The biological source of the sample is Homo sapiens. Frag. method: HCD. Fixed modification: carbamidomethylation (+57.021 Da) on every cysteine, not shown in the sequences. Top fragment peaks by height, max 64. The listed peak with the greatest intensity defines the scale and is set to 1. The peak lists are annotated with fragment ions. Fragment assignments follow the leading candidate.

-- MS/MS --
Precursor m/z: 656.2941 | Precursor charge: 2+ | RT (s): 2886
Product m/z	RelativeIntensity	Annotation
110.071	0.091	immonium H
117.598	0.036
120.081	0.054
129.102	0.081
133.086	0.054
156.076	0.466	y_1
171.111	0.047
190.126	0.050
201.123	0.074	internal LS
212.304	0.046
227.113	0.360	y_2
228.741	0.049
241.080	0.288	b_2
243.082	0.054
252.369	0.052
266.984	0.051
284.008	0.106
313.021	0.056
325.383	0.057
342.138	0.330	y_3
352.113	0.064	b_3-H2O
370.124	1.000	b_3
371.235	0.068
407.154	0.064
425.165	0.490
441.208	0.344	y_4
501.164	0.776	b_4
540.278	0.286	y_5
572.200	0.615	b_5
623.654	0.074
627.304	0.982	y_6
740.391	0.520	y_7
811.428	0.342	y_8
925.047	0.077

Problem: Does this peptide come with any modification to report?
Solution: Yes: cyclisation to pyroglutamate on the N-terminus.

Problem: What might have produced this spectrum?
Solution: [-17.0265]-QEEMALSVVDAH
How sure: near certain

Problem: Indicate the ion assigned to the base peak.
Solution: m/z 370.124: b_3, the first 3 residues (QEE), charge 1+.

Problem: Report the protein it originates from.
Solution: E3 ubiquitin-protein ligase TRIM23 (TRIM23, P36406), residues 302 to 313.

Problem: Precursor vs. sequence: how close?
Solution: Against the calculated m/z of 656.2979, the error is -5.8 ppm.